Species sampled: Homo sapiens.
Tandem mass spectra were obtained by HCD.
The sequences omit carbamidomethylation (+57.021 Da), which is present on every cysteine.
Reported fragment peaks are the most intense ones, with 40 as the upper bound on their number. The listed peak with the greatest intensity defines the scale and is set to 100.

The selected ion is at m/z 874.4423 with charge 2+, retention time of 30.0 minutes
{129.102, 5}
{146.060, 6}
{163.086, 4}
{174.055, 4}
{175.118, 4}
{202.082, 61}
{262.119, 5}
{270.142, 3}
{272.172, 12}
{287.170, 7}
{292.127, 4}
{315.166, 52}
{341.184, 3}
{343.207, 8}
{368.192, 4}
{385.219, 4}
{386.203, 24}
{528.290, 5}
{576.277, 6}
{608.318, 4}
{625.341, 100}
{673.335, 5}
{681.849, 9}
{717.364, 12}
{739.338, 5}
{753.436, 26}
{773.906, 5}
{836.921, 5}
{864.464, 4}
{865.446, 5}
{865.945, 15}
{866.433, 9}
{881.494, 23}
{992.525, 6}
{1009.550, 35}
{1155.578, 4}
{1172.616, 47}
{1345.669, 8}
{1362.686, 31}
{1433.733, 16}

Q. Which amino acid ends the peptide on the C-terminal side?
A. Arginine [R].

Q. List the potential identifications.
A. (+42.01)-YLAWYQQKPGQAPR
How sure: 0.99

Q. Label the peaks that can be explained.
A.
* 625.341 = y6
* 1172.616 = y10
* 1009.550 = y9
* 753.436 = y7
* 881.494 = y8
* 272.172 = y2
* 343.207 = y3
* 992.525 = y9-NH3
* 576.277 = b4
* 528.290 = y5
* 739.338 = b5
* 865.446 = precursor-H2O^2
* 864.464 = y8-NH3
* 1155.578 = y10-NH3
* 608.318 = y6-NH3
* 292.127 = int(YQ)
* 175.118 = y1
* 385.219 = int(QQK)

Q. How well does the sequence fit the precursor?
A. Calculation gives m/z 874.4494, hence an error of -8.1 ppm.

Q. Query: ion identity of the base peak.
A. The peak at m/z 625.341 comes from y6, that is, the last 6 residues (PGQAPR), charge 1+.

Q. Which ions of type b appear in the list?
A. b4 and b5.